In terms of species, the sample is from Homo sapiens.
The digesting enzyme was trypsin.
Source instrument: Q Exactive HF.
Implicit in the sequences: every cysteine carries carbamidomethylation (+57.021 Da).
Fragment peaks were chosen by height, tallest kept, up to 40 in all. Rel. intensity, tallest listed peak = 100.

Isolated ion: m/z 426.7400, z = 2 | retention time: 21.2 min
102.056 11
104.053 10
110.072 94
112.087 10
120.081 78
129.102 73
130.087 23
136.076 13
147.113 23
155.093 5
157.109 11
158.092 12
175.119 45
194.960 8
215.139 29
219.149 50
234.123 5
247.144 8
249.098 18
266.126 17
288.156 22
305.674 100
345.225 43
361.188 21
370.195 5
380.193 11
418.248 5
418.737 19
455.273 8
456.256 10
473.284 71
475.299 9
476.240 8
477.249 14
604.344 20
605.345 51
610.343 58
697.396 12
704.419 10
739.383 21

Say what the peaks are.
y1+ = 175.119 | y3+ = 345.225 | y4+ = 473.284 | y5+ = 610.343 | y5++ = 305.674 | y6+ = 739.383 | y6++ = 370.195 | b3+ = 380.193 | y1-H2O+ = 157.109 | y1-NH3+ = 158.092 | y4-H2O+ = 455.273 | y4-NH3+ = 456.256 | y6-H2O++ = 361.188 | a2+ = 215.139 | HQ internal = 266.126 | imm E = 102.056 | imm H = 110.072 | imm R-NH3 = 112.087

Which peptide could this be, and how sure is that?
  LEHQGIR, 99%

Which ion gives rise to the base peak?
m/z 305.674 is due to y5++, that is, the last 5 residues (HQGIR), charge 2+.

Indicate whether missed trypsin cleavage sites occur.
None were missed.

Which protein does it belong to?
Vacuolar protein sorting-associated protein 26A (VPS26A, O75436), residues 63 to 69.

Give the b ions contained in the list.
b3.